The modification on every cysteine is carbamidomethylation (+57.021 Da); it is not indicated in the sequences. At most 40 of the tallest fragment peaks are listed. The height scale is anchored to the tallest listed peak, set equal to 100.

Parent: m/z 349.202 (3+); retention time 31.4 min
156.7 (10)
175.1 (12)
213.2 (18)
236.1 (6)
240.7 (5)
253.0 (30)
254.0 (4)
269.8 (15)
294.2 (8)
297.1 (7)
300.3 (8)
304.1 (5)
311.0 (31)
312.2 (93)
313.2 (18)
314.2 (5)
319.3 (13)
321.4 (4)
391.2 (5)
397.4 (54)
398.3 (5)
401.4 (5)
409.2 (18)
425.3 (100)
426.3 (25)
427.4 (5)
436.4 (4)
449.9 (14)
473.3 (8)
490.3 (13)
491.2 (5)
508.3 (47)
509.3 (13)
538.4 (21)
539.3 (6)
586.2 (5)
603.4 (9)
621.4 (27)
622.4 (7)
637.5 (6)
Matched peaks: 156.7 (y2^2) | 175.1 (y1) | 213.2 (y3^2 or y5^3) | 253.0 (b2) | 269.8 (y4^2) | 294.2 (y2-H2O) | 311.0 (y8^3 or b6^2) | 312.2 (y2) | 319.3 (y5^2) | 391.2 (b4-H2O) | 397.4 (y7^2) | 409.2 (b4) | 425.3 (y3) | 426.3 (y3 isotope) | 436.4 (b8^2) | 490.3 (b5-H2O) | 491.2 (b5-H2O isotope) | 508.3 (b5) | 509.3 (b5 isotope) | 538.4 (y4) | 539.3 (y4 isotope) | 621.4 (b6) | 622.4 (b6 isotope) | 637.5 (y5)
Suggested sequence: DHGVVLLHR (near certain)
Modifications: none
Chemical formula: C46H76N16O12
Monoisotopic mass: 1044.5829 Da
Explained intensity: 84%
Backbone bonds with an ion: 6 of 8
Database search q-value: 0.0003
Protein match: RRM domain-containing protein (TCDM_01271, V5BZ70)
Protein positions: 118-126
Species: Trypanosoma cruzi
Precursor neutral mass: 1044.584 Da
Residues the ladder does not order: D1-H2, G3-V4

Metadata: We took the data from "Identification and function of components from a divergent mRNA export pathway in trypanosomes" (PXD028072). Source species: Trypanosoma cruzi Dm28c. Conditions of this sample: strain: Dm28c; treatment: pull-down bait TcSub2. Digestion enzyme: trypsin. Spectra were acquired on LTQ Orbitrap XL ETD. Fragment masses are of low resolution, good to about 0.5 m/z.